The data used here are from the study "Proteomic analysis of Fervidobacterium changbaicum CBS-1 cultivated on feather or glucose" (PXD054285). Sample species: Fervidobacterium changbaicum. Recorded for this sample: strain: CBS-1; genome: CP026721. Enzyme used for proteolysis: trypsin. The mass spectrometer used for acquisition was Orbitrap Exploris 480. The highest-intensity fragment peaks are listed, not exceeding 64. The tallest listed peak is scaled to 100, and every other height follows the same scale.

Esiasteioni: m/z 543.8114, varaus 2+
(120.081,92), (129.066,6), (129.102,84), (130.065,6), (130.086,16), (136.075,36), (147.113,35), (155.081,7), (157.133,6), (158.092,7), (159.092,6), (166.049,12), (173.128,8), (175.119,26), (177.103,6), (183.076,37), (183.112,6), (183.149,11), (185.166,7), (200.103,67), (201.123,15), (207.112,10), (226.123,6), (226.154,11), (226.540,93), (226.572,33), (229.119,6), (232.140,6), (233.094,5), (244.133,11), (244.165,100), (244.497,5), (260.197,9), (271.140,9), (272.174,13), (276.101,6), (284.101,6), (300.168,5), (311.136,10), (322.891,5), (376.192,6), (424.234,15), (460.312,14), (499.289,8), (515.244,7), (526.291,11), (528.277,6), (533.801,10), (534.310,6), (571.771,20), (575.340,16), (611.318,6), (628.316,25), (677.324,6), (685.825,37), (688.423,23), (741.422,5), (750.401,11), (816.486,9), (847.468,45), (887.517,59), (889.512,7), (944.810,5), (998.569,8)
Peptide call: AQAQIDSLLK, probability 99%
Monoisotopic mass: 1085.6081 Da; Error: +0.2 ppm; Protein: Response regulator (CBS1_04170, A0ABX5QRE2); Residues: 392-401; Species: Fervidobacterium changbaicum; Measured neutral mass: 1085.608 Da
Peaks accounted for:
m/z 147.11: y1
m/z 260.20: y2
m/z 460.31: y4
m/z 575.34: y5
m/z 688.42: y6
m/z 816.49: y7
m/z 887.52: y8
m/z 200.10: b2
m/z 271.14: b3
m/z 129.10: y1-H2O
m/z 130.09: y1-NH3
m/z 499.29: y9-H2O(2+)
m/z 183.08: b2-NH3